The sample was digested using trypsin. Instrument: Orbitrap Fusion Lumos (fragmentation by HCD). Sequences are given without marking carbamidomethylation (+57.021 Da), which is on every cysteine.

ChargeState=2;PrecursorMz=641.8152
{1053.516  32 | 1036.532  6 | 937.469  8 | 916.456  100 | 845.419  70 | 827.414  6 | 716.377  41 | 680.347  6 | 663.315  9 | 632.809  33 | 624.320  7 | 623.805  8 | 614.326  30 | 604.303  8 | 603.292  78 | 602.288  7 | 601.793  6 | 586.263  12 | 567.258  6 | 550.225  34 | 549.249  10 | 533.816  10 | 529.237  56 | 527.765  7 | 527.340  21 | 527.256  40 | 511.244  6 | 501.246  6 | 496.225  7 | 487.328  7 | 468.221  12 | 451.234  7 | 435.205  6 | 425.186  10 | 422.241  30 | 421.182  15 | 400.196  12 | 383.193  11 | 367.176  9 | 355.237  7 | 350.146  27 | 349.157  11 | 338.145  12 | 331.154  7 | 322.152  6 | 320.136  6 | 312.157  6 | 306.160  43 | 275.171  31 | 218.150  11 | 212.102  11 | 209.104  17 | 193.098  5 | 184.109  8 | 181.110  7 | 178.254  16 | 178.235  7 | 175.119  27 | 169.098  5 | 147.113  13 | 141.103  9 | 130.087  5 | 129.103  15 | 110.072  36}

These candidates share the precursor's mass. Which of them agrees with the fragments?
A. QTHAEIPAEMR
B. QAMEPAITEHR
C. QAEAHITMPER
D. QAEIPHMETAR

Answer: A
Totals of matched b and y ions: 11 for A, 1 for B, 1 for C and 1 for D.

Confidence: near certain, 99%
Assigned peaks: immonium H at 110.072, int(PA-CO) at 141.103, int(PA) at 169.098, y1 at 175.119, int(HA-CO) at 181.110, int(HA) at 209.104, b2-H2O at 212.102, y2 at 306.160, int(HAE-H2O) at 320.136, int(HAE) at 338.145, b3-H2O at 349.157, b3-NH3 at 350.146, b3 at 367.176, b4-NH3 at 421.182, y3 at 435.205, int(HAEI) at 451.234, y9(2+) at 527.256, b5-H2O at 549.249, b5-NH3 at 550.225, b5 at 567.258, y5-NH3 at 586.263, y5 at 603.292, parent-H2O(2+) at 632.809, b6-NH3 at 663.315, y6 at 716.377, y7-H2O at 827.414, y7 at 845.419, y8 at 916.456, y9 at 1053.516